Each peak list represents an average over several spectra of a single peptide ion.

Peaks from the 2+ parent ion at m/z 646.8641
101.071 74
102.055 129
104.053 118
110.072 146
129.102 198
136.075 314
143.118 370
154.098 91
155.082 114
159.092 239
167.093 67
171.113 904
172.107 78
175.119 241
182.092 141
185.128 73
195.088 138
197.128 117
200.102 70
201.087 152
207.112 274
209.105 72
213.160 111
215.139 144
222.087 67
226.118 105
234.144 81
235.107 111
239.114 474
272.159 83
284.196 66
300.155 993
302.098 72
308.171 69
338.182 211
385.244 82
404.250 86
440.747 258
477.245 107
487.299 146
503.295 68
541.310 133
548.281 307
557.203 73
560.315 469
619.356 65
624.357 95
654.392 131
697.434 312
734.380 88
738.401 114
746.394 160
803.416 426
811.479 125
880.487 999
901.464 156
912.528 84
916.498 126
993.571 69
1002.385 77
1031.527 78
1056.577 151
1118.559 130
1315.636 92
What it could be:
* VAEIPELHAVSK	99%
Modifications: none
Elemental formula: C58H97N15O18
Calculated monoisotopic mass: 1291.7136 Da
Share of listed intensity explained: 42%
Cleavages seen: 7 of 11
Stretches of unproven order: V1-A2, P5-E6, A9-V10, S11-K12
Peak identities: 102.055 -> imm. E, 110.072 -> imm. H, 129.102 -> y1-H2O, 143.118 -> a2, 171.113 -> b2, 234.144 -> y2, 272.159 -> a3, 300.155 -> b3, 308.171 -> internal HAV, 404.250 -> y4, 440.747 -> y8++, 477.245 -> internal PELH, 541.310 -> y5, 548.281 -> internal PELHA, 654.392 -> y6, 880.487 -> y8, 993.571 -> y9

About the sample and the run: The material is from Escherichia coli. Which fragmentation method? HCD.